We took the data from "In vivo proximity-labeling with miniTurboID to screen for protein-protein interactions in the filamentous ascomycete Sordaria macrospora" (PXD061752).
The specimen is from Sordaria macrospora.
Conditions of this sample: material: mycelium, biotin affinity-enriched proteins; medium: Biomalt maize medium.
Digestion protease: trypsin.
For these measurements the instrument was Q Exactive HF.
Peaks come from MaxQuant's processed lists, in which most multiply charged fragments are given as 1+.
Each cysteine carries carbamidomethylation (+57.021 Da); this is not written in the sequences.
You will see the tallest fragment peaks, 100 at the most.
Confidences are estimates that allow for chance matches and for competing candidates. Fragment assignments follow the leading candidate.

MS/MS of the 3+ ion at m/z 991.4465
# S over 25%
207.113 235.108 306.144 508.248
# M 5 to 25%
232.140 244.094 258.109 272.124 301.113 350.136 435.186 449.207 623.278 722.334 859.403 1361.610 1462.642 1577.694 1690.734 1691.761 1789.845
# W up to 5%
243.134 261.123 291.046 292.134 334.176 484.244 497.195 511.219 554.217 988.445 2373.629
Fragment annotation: b2 at 235.108; a2 at 207.113; b3 at 306.144; y4 at 508.248; y2 at 232.140; y5 at 623.278; y13 at 1462.642; y7 at 859.403; y15 at 1690.734; int EGG at 244.094; int DAY at 350.136; y14 at 1577.694; y6 at 722.334; int AEG at 258.109; int AAE at 272.124; y12 at 1361.610; y16 at 1789.845; int GGEG at 301.113; b4 at 435.186; int AYV at 334.176; y8 at 988.445
ID: YAAEGGEGVDAYVIDTGTNTEHVDFEGR [confident]
Modifications: none
Precursor mass error: +2.3 ppm
Explained intensity: 88%
Bonds covered: 14 of 27
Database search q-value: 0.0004
Protein match: Uncharacterized protein (SMACR_01351, A0A8S8ZR45)
Organism: Sordaria macrospora
Precursor neutral mass: 2971.318 Da
Peptide ends: one end was not made by the enzyme
Order not shown by the fragments: Y1-A2, G5-Y12, G17-T20, F25-E26, G27-R28